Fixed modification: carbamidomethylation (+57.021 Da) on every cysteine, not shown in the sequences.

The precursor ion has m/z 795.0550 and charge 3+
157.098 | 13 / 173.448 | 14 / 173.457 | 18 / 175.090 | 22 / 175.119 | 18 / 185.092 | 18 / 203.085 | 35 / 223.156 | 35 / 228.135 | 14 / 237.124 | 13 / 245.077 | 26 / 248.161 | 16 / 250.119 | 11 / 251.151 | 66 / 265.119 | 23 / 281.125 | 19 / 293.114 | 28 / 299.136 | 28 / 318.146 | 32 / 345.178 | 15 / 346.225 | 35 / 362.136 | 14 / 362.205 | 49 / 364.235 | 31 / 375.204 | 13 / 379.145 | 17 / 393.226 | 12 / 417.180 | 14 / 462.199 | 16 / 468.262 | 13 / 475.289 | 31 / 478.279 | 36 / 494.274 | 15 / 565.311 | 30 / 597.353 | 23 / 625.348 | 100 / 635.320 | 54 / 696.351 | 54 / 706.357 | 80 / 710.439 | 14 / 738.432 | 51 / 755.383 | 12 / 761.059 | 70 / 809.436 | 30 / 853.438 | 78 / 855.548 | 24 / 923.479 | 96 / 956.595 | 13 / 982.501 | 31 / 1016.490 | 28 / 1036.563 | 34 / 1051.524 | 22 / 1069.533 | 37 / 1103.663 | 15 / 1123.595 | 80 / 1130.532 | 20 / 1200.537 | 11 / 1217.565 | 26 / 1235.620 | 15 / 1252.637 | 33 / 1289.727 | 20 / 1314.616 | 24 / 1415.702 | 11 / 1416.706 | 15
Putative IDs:
#1 HLINFIDESPSNYFACINTK (prob. 0.99)
Formula: C107H159N27O33S
Monoisotopic mass: 2382.1314 Da
Mass error: +4.9 ppm
Bonds covered: 15 of 19
Stretches of unproven order: H1-L2, D7-E8, Y13-F14, T19-K20
What each peak is: 157.098 (internal-SP-CO); 185.092 (internal-SP); 223.156 (a2); 228.135 (internal-IN); 245.077 (internal-DE); 248.161 (y2); 251.151 (b2); 281.125 (internal-PSN-H2O); 299.136 (internal-PSN); 345.178 (y3-NH3); 346.225 (b3-H2O); 362.205 (y3); 364.235 (b3); 375.204 (internal-INF); 379.145 (internal-FAC); 462.199 (internal-PSNY); 475.289 (y4); 478.279 (b4); 597.353 (a5); 625.348 (b5); 635.320 (y5); 706.357 (y6); 710.439 (a6); 738.432 (b6); 982.501 (b8); 1016.490 (y8); 1051.524 (b9-H2O); 1069.533 (b9); 1130.532 (y9); 1200.537 (y10-NH3); 1217.565 (y10); 1235.620 (b11-H2O); 1314.616 (y11)
Likely co-fragmented peptide: AMVDAFTPIWALKK, charge 2, m/z 795.94; its peaks: 203.085 (b2); 417.180 (b4); 855.548 (y7); 956.595 (y8); 1103.663 (y9); 1289.727 (y11)

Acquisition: The specimen is from Fusobacterium nucleatum subsp. nucleatum ATCC 23726. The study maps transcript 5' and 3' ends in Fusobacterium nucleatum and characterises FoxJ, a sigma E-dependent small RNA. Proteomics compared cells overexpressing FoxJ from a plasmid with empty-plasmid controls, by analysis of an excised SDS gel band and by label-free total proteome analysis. Recorded for this sample: strain: ATCC 23726; material: cells; genome: NZ_CP028109.1. The protease used was trypsin. Acquired on Orbitrap Fusion with HCD.